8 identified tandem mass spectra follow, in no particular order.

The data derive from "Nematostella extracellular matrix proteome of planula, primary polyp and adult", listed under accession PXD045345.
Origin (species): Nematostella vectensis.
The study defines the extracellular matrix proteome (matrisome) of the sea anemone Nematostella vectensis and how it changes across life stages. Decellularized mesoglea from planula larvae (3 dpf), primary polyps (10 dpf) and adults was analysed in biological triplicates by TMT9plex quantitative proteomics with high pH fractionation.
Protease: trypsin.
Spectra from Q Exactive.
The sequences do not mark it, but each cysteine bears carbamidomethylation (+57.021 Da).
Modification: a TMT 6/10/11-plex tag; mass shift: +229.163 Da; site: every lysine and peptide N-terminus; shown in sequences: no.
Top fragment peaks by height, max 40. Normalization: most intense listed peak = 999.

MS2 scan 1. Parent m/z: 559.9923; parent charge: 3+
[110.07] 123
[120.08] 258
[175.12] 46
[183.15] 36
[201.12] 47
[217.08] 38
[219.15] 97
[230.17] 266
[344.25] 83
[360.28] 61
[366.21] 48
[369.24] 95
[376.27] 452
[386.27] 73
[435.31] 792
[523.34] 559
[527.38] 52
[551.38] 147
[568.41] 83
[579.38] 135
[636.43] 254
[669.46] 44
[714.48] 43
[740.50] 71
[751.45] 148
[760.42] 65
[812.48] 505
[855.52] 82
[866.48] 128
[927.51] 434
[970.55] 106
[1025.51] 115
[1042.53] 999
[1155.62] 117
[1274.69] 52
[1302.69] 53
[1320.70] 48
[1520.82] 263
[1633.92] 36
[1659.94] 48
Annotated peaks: 376.27 [y1], 523.34 [y2], 636.43 [y3], 751.45 [y4], 866.48 [y5], 386.27 [b1], 812.48 [b5], 927.51 [b6], 1042.53 [b7], 1155.62 [b8], 1302.69 [b9], 579.38 [b3-NH3], 1025.51 [b7-NH3], 568.41 [a3], 1274.69 [a9], 217.08 [internal-TD], 120.08 [Imm-F], 230.17 [intact tag]
Suggested sequence: RPITDDDLFK
ID confidence: 99%
Elemental formula: C70[13C]8H126N16[15N]2O22
Error: +2.8 ppm
Measured neutral mass: 1676.955 Da

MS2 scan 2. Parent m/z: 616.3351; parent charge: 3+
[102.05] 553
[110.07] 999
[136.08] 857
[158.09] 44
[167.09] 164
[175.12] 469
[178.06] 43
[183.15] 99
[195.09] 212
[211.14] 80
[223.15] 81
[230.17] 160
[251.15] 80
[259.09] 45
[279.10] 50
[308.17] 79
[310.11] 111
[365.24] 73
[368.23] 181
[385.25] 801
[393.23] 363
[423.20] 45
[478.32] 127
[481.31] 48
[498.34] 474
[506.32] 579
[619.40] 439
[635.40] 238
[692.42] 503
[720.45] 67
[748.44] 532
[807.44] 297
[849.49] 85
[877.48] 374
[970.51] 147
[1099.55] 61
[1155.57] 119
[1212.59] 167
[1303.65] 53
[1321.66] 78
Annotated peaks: 175.12 [y1], 385.25 [y3], 498.34 [y4], 635.40 [y5], 692.42 [y6], 807.44 [y7], 970.51 [y8], 1099.55 [y9], 393.23 [b1], 506.32 [b2], 619.40 [b3], 748.44 [b4], 877.48 [b5], 1155.57 [b7], 1212.59 [b8], 158.09 [y1-NH3], 368.23 [y3-NH3], 481.31 [y4-NH3], 365.24 [a1], 478.32 [a2], 720.45 [a4], 849.49 [a5], 167.09 [internal-GH-CO], 183.15 [internal-LP-CO], 195.09 [internal-GH], 211.14 [internal-LP], 223.15 [internal-HL-CO], 251.15 [internal-HL], 259.09 [internal-EE], 279.10 [internal-YD], 308.17 [internal-GHL], 310.11 [internal-DGH], 423.20 [internal-DGHL], 102.05 [Imm-E], 110.07 [Imm-H], 136.08 [Imm-Y], 230.17 [intact tag]
Suggested sequence: YILEEYDGHLPIR
ID confidence: 99%
Elemental formula: C83[13C]4H132N19[15N]O24
Error: +0.4 ppm
Measured neutral mass: 1845.983 Da

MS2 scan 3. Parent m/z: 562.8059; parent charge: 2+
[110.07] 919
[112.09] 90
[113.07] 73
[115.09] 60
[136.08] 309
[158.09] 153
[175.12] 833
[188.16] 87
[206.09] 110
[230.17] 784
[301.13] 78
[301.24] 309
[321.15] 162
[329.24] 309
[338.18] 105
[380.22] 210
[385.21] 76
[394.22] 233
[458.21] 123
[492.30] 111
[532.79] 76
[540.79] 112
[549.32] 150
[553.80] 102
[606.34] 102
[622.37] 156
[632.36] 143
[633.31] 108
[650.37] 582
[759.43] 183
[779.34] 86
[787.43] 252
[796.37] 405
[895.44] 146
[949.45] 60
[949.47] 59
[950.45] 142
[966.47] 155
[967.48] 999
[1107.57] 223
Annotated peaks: 175.12 [y1], 338.18 [y2], 633.31 [y5], 796.37 [y6], 329.24 [b1], 492.30 [b2], 549.32 [b3], 650.37 [b4], 787.43 [b5], 394.22 [b5²⁺], 158.09 [y1-NH3], 321.15 [y2-NH3], 458.21 [y3-NH3], 779.34 [y6-NH3], 632.36 [b4-H2O], 385.21 [b5-H2O²⁺], 301.24 [a1], 622.37 [a4], 759.43 [a5], 553.80 [precursor-H2O²⁺], 301.13 [internal-HY], 110.07 [Imm-H], 112.09 [Imm-R-NH3], 136.08 [Imm-Y], 230.17 [intact tag]
Suggested sequence: VYGTHYR
ID confidence: 99%
Elemental formula: C49[13C]4H78N13[15N]O13
Error: -0.4 ppm
Measured neutral mass: 1123.597 Da

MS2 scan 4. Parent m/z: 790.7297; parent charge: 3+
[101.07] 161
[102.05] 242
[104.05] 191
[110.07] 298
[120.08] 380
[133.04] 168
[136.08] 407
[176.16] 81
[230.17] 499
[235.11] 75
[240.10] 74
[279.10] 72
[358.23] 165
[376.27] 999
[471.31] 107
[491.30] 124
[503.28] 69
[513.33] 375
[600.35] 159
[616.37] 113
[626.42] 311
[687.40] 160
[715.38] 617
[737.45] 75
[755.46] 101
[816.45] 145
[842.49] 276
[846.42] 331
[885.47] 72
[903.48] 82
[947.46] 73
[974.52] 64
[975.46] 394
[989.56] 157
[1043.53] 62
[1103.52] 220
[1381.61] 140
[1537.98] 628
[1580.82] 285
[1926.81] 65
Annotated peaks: 376.27 [y1], 513.33 [y2], 626.42 [y3], 755.46 [y4], 842.49 [y5], 989.56 [y6], 358.23 [b1], 471.31 [b2], 600.35 [b3], 715.38 [b4], 846.42 [b5], 975.46 [b6], 1103.52 [b7], 1381.61 [b9], 737.45 [y4-H2O], 947.46 [a6], 235.11 [internal-FS], 279.10 [internal-YD], 101.07 [Imm-Q], 102.05 [Imm-E], 104.05 [Imm-M], 110.07 [Imm-H], 120.08 [Imm-F], 136.08 [Imm-Y], 230.17 [intact tag]
Suggested sequence: QLEDMEQYDFSELHK
ID confidence: 99%
Elemental formula: C99[13C]8H162N22[15N]2O34S
Error: +2.4 ppm
Measured neutral mass: 2369.167 Da

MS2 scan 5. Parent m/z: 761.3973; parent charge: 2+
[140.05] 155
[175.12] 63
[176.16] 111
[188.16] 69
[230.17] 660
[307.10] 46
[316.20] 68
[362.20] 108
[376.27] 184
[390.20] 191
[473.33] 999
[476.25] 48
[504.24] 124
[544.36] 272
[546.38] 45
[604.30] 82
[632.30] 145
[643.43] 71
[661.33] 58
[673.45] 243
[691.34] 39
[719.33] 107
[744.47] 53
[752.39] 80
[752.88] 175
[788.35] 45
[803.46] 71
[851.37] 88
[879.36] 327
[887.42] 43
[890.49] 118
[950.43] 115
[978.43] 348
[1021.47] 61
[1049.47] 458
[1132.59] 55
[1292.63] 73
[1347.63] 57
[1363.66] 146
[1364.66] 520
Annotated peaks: 376.27 [y1], 473.33 [y2], 544.36 [y3], 643.43 [y4], 803.46 [y5], 890.49 [y6], 1132.59 [y8], 390.20 [b1], 504.24 [b2], 632.30 [b3], 719.33 [b4], 879.36 [b5], 978.43 [b6], 1049.47 [b7], 362.20 [a1], 476.25 [a2], 604.30 [a3], 691.34 [a4], 851.37 [a5], 950.43 [a6], 1021.47 [a7], 752.39 [precursor-H2O²⁺], 752.88 [precursor-NH3²⁺], 230.17 [intact tag]
Suggested sequence: CNQSCVAPK
ID confidence: 99%
Elemental formula: C57[13C]8H110N16[15N]2O19S2
Error: -2.9 ppm
Measured neutral mass: 1520.780 Da

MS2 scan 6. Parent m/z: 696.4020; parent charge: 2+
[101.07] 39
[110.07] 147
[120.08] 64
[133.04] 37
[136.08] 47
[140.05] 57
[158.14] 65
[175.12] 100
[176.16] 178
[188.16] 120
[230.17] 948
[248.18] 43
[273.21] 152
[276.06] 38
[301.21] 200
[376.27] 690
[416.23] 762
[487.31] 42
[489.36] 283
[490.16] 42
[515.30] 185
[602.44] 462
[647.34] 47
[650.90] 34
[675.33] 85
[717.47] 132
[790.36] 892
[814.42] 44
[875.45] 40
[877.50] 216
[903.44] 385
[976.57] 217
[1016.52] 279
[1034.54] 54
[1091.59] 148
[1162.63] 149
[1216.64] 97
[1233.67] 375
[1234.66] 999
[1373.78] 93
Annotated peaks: 376.27 [y1], 489.36 [y2], 602.44 [y3], 717.47 [y4], 877.50 [y5], 976.57 [y6], 1091.59 [y7], 301.21 [b1], 416.23 [b2], 515.30 [b3], 675.33 [b4], 790.36 [b5], 903.44 [b6], 1016.52 [b7], 273.21 [a1], 487.31 [a3], 647.34 [a4], 875.45 [a6], 276.06 [internal-CD], 490.16 [internal-DVCD], 133.04 [Imm-C(cam)], 230.17 [intact tag]
Suggested sequence: ADVCDIIK
ID confidence: 99%
Elemental formula: C55[13C]8H108N12[15N]2O18S
Error: -0.1 ppm
Measured neutral mass: 1390.789 Da

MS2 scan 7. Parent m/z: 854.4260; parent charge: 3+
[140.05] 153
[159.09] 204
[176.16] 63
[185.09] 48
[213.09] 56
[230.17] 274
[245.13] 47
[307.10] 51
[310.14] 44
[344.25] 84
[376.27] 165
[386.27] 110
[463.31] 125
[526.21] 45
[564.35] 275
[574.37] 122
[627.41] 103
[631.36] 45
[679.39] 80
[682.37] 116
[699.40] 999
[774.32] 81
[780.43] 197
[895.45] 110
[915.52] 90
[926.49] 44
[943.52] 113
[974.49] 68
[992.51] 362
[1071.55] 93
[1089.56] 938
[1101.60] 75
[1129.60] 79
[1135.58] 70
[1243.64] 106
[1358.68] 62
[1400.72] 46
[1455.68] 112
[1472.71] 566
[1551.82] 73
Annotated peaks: 376.27 [y1], 463.31 [y2], 564.35 [y3], 780.43 [y5], 895.45 [y6], 992.51 [y7], 1089.56 [y8], 386.27 [b1], 699.40 [b4], 943.52 [b6], 1129.60 [b7], 1243.64 [b8], 1472.71 [b10], 974.49 [y7-H2O], 1071.55 [y8-H2O], 682.37 [b4-NH3], 926.49 [b6-NH3], 1455.68 [b10-NH3], 915.52 [a6], 1101.60 [a7], 185.09 [internal-DP-CO], 213.09 [internal-DP], 245.13 [internal-PF], 310.14 [internal-DPP], 526.21 [internal-PPDTD], 774.32 [internal-PFWNND], 159.09 [Imm-W], 230.17 [intact tag]
Suggested sequence: RPTDPFWNNDPPDTDTSK
ID confidence: 99%
Elemental formula: C107[13C]8H171N27[15N]2O37
Error: -1.5 ppm
Measured neutral mass: 2560.256 Da

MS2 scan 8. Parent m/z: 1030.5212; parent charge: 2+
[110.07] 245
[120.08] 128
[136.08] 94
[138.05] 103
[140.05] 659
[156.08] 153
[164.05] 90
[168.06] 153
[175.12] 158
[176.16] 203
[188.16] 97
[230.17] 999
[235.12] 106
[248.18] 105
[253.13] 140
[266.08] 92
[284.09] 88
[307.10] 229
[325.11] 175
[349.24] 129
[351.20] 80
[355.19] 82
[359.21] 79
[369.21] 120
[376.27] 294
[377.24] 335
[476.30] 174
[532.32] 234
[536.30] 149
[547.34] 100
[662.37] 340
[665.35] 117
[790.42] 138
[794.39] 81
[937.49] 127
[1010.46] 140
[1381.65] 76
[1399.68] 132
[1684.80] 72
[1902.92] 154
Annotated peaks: 376.27 [y1], 536.30 [y2], 665.35 [y3], 794.39 [y4], 1010.46 [y6], 377.24 [b1], 476.30 [b2], 547.34 [b3], 662.37 [b4], 790.42 [b5], 937.49 [b6], 1381.65 [y9-NH3], 349.24 [a1], 120.08 [Imm-F], 230.17 [intact tag]
Suggested sequence: FVADQFISEEECK
ID confidence: 99%
Elemental formula: C86[13C]8H144N18[15N]2O29S
Error: -2.9 ppm
Measured neutral mass: 2059.028 Da